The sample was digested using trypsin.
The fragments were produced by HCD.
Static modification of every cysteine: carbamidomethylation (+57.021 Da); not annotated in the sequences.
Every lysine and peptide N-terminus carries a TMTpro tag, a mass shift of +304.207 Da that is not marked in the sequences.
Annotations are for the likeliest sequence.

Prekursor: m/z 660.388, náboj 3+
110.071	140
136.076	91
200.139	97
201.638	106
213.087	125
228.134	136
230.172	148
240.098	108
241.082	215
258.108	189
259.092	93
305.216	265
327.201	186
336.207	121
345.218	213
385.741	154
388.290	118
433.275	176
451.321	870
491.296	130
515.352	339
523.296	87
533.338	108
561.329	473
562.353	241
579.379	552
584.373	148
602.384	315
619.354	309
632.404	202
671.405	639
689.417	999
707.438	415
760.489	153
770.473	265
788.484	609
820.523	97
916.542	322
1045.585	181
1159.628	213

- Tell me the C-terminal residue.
  It is lysine (K).

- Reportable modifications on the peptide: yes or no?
  None.

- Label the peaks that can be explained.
  y(1)+ at 451.321; y(2)+ at 579.379; y(3)+ at 707.438; y(4)+ at 820.523; b(2)+ at 515.352; b(3)+ at 602.384; b(4)+ at 689.417; b(5)+ at 788.484; b(6)+ at 916.542; b(7)+ at 1045.585; b(8)+ at 1159.628; y(2)-NH3+ at 562.353; b(3)-H2O+ at 584.373; b(4)-H2O+ at 671.405; b(5)-H2O+ at 770.473; a(5)+ at 760.489; internal VQ-CO at 200.139; internal VQ at 228.134; internal QE-H2O at 240.098; internal QE at 258.108; intact tag at 305.216

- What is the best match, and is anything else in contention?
  PLSSVQENIQQK
How sure: firm, 99%

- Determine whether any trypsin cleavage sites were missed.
  No missed cleavages.

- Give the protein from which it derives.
  Kinesin-like protein KIF11 (KIF11, P52732), residues 746 to 757.

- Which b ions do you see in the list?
  b2, b3, b4, b5, b6, b7 and b8.

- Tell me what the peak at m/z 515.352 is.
  At m/z 515.352: b(2)+, corresponding to the first 2 residues (PL), charge 1+.